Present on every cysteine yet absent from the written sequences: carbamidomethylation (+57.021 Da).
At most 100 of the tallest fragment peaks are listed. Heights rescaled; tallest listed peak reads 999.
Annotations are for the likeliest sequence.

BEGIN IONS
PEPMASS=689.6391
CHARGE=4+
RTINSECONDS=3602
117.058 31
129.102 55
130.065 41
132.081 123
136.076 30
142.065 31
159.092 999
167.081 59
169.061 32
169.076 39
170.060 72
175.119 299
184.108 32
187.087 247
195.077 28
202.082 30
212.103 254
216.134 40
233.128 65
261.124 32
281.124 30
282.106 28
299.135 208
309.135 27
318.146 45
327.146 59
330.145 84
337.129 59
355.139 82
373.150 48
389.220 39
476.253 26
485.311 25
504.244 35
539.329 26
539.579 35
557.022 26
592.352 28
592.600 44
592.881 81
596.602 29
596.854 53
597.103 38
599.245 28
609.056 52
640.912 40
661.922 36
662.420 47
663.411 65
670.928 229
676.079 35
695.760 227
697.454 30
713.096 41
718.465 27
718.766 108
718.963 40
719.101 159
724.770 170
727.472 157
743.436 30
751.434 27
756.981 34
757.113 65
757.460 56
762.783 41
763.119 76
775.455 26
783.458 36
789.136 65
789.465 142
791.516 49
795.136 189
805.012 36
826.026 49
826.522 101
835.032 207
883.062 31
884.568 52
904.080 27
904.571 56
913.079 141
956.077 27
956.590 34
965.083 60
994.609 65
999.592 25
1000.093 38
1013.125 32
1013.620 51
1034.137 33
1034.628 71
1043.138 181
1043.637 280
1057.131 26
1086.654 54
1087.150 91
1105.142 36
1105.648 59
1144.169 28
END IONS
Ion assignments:
136.08	imm. Y
159.09	imm. W
169.06	b2-H2O
175.12	y1
184.11	internal PN-CO
202.08	internal NS
212.10	internal PN
216.13	internal SK
233.13	internal PY-CO
261.12	internal PY
281.12	internal PNS-H2O
299.14	internal PNS
318.15	internal PYG
355.14	b3-H2O
373.15	b3
485.31	y13^3
504.24	internal PYGVS
557.02	y15^3
592.88	y10^2
596.60	y22^4
596.85	y22^4 iso1
597.10	y22^4 iso2
609.06	y17^3
661.92	y12-H2O^2
662.42	y12-NH3^2
663.41	y18^3
670.93	y12^2
695.76	y19^3
718.47	y13-H2O^2
718.96	y13-NH3^2
724.77	y20^3
727.47	y13^2
762.78	y21^3
763.12	y21^3 iso1
791.52	y14^2
795.14	y22^3
826.03	y15-H2O^2
826.52	y15-NH3^2
835.03	y15^2
884.57	y16^2
904.08	y17-H2O^2
904.57	y17-NH3^2
913.08	y17^2
994.61	y18^2
1034.14	y19-H2O^2
1034.63	y19-NH3^2
1043.14	y19^2
1043.64	y19^2 iso1
1086.65	y20^2
1087.15	y20^2 iso1
Rank 1: EGWPNSPYGVSKLGVTVLSRILARR, probability 99%
Modifications: none
Theoretical neutral mass: 2754.5293 Da
Mass error: -0.7 ppm
Protein: Carbonyl reductase [NADPH] 3 (CBR3, O75828)
Position in protein: 187-211
Stretches of unproven order: E1-W3, G14-V15, T16-R24

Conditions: In terms of species, the sample is from Homo sapiens. enzyme=trypsin. Acquired with HCD fragmentation.